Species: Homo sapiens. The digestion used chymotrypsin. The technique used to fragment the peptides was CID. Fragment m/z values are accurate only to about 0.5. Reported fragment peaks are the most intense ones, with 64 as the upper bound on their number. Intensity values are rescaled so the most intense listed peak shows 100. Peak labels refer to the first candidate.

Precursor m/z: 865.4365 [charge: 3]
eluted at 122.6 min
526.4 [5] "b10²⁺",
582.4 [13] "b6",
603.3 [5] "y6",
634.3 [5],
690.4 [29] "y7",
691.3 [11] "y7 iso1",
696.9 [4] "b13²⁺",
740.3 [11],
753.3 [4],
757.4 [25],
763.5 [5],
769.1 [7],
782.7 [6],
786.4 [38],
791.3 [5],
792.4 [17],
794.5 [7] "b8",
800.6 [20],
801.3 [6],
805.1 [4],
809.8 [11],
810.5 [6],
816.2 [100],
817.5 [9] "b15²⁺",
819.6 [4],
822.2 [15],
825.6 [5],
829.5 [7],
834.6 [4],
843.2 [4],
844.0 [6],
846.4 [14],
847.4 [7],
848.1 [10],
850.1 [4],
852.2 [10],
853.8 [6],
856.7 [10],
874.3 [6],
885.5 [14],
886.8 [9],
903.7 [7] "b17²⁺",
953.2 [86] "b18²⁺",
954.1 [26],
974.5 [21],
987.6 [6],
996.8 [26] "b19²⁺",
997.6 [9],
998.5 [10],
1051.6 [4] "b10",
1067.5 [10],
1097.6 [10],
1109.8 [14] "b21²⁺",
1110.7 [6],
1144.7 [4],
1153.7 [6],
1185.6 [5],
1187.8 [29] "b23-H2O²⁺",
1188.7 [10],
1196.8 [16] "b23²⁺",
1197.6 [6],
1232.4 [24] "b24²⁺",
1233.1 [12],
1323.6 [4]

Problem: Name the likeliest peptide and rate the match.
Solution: RSGAPIPDPC(cam)PPFLQTAVSPESSAL
Estimated confidence: 99%

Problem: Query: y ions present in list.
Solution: y6 and y7.